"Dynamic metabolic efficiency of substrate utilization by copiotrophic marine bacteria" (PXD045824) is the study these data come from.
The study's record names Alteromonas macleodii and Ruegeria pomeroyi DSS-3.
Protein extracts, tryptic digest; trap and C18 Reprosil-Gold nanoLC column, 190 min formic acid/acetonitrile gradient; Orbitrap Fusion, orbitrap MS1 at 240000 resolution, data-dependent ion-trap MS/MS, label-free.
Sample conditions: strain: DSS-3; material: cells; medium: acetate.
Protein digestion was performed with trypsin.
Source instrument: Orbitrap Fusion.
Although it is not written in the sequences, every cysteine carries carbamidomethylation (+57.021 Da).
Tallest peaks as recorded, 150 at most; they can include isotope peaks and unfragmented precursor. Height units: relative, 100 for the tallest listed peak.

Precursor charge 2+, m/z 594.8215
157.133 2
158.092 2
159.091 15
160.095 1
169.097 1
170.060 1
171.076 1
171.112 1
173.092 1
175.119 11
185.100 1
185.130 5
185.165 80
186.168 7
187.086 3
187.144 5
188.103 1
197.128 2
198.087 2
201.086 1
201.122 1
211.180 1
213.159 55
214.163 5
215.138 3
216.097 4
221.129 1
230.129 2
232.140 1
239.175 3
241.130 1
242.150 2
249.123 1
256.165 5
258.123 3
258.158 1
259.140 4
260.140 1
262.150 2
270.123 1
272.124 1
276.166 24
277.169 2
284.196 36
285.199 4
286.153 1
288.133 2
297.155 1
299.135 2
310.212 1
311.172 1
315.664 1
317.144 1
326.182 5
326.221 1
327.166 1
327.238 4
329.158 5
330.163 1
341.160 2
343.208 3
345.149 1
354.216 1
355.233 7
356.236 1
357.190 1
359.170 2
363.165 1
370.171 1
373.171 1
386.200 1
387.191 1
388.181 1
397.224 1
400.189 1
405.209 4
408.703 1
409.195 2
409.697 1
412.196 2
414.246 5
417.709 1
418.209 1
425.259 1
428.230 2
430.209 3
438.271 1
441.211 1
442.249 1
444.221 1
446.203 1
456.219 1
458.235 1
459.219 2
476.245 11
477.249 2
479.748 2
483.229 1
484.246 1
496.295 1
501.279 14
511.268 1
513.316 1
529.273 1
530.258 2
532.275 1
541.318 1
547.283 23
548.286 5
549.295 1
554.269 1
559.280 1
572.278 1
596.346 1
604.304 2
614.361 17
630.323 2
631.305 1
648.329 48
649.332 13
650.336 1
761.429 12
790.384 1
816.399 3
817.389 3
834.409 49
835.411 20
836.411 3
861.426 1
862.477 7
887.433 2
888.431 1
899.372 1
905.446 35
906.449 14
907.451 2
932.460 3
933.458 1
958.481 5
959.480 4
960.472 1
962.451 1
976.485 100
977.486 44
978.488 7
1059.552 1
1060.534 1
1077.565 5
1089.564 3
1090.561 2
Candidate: VIAAWTAAETR (prob. 99%)
Mods: none; Calculated mass: 1187.6299 Da; Error: -1.2 ppm; Share of listed intensity explained: 82%; Neutral mass: 1187.628 Da; Order not fixed by the main ion series: none
What each peak is: 157.133 -> int IA-CO; 158.092 -> y1-NH3; 159.091 -> immonium W; 160.095 -> immonium W isotope; 173.092 -> int TA; 175.119 -> y1; 185.130 -> int IA; 185.165 -> a2; 186.168 -> a2 isotope; 201.086 -> int AE; 213.159 -> b2; 214.163 -> b2 isotope; 230.129 -> int AW-CO; 256.165 -> int IAA; 258.123 -> int AW; 258.158 -> y2-H2O; 259.140 -> y2-NH3; 260.140 -> int WT-CO; 270.123 -> int WT-H2O; 272.124 -> int AAE; 276.166 -> y2; 277.169 -> y2 isotope; 284.196 -> b3; 285.199 -> b3 isotope; 288.133 -> int WT; 315.664 -> y6-H2O²⁺; 327.238 -> a4; 329.158 -> int AAW; 330.163 -> int AAW isotope; 341.160 -> int AWT-H2O; 355.233 -> b4; 356.236 -> b4 isotope; 359.170 -> int AWT; 373.171 -> int TAAE; 388.181 -> y3-NH3; 405.209 -> y3; 408.703 -> y7-H2O²⁺; 409.195 -> y7-NH3²⁺; 409.697 -> y7-NH3²⁺ isotope; 417.709 -> y7²⁺; 418.209 -> y7²⁺ isotope; 430.209 -> int AAWT; 444.221 -> y8-H2O²⁺; 458.235 -> y4-H2O; 459.219 -> y4-NH3; 476.245 -> y4; 477.249 -> y4 isotope; 513.316 -> a5; 529.273 -> y5-H2O; 530.258 -> y5-NH3; 541.318 -> b5; 547.283 -> y5; 548.286 -> y5 isotope; 630.323 -> y6-H2O; 631.305 -> y6-NH3; 648.329 -> y6; 649.332 -> y6 isotope; 650.336 -> y6 2nd isotope; 816.399 -> y7-H2O; 817.389 -> y7-NH3; 834.409 -> y7; 835.411 -> y7 isotope; 836.411 -> y7 2nd isotope; 887.433 -> y8-H2O; 888.431 -> y8-H2O isotope; 905.446 -> y8; 906.449 -> y8 isotope; 907.451 -> y8 2nd isotope; 958.481 -> y9-H2O; 959.480 -> y9-H2O isotope; 976.485 -> y9; 977.486 -> y9 isotope; 978.488 -> y9 2nd isotope; 1089.564 -> y10; 1090.561 -> y10 isotope